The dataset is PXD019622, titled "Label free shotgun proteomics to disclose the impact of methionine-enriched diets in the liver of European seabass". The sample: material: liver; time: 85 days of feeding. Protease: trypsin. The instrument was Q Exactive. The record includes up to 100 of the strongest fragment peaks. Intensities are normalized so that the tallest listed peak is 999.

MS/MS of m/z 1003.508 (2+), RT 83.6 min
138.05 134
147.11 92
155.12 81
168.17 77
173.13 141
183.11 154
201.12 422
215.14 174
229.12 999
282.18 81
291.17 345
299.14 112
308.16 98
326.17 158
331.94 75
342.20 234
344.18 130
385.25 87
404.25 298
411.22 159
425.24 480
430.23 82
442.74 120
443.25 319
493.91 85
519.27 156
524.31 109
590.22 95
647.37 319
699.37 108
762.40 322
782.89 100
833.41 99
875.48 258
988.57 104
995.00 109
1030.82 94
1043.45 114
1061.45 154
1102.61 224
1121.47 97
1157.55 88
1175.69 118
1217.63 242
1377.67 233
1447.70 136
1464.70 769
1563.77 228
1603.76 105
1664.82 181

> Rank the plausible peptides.
VELTVSC[Carbamidomethyl]DNLLDKDIGSK
Confidence: 0.99
Could also be: none

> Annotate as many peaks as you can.
- y1, 147.11
- a2, 201.12
- int(LT), 215.14
- b2, 229.12
- y3, 291.17
- int(ELT-H2O), 326.17
- b3, 342.20
- int(ELT), 344.18
- y4, 404.25
- b4-H2O, 425.24
- b4, 443.25
- y5, 519.27
- b5-H2O, 524.31
- y6, 647.37
- y7, 762.40
- y8, 875.48
- y9, 988.57
- parent-NH3^2, 995.00
- y10, 1102.61
- y11, 1217.63
- y12, 1377.67
- y13, 1464.70
- y14, 1563.77
- y15, 1664.82

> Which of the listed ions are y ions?
y1, y3, y4, y5, y6, y7, y8, y9, y10, y11, y12, y13, y14 and y15.